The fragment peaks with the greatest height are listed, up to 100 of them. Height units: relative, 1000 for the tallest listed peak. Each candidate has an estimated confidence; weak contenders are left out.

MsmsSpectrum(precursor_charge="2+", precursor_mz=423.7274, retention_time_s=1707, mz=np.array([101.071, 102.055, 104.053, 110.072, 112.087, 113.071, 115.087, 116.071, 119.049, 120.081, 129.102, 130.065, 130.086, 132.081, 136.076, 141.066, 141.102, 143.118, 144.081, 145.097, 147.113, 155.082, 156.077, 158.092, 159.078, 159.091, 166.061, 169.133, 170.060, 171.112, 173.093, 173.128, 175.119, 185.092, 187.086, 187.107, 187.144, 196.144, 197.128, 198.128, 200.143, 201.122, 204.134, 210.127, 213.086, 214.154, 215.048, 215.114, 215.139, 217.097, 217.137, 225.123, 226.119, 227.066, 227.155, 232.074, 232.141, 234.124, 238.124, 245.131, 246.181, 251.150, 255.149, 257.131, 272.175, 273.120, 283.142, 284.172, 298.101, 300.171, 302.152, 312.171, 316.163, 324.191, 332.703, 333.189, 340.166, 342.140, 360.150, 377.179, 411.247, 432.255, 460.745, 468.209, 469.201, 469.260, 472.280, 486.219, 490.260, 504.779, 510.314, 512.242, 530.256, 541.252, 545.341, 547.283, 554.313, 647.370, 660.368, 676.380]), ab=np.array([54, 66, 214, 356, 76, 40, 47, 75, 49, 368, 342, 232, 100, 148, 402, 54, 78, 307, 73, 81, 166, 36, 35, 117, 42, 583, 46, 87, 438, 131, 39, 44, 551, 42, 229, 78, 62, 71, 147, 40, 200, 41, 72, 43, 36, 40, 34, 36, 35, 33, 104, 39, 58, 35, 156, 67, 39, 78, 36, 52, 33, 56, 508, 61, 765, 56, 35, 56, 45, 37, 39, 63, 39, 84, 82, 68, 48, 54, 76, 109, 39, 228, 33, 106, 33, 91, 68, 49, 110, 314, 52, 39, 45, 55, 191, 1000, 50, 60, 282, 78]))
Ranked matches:
1. WLGSVER (probable)
Mods: none
Calculated monoisotopic mass: 845.4396 Da
Error: +0.8 ppm
Bond coverage: 4 of 6
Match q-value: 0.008
Protein: LOW QUALITY PROTEIN: zinc finger protein with KRAB and SCAN domains 1-like (LOC123723942, A0ABM3ECB9)
Explained peaks: 102.055 Imm-E; 112.087 Imm-R-NH3; 158.092 y1-NH3; 159.091 Imm-W; 175.119 y1; 272.175 a2; 300.171 b2; 490.260 y4; 530.256 y5-NH3; 547.283 y5; 660.368 y6

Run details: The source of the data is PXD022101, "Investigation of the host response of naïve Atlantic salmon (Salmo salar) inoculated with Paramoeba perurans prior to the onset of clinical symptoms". The biological material was derived from Salmo salar. Recorded for this sample: material: blood serum. Enzymatic digestion was performed using trypsin. Precursors were fragmented using HCD; instrument: Q Exactive.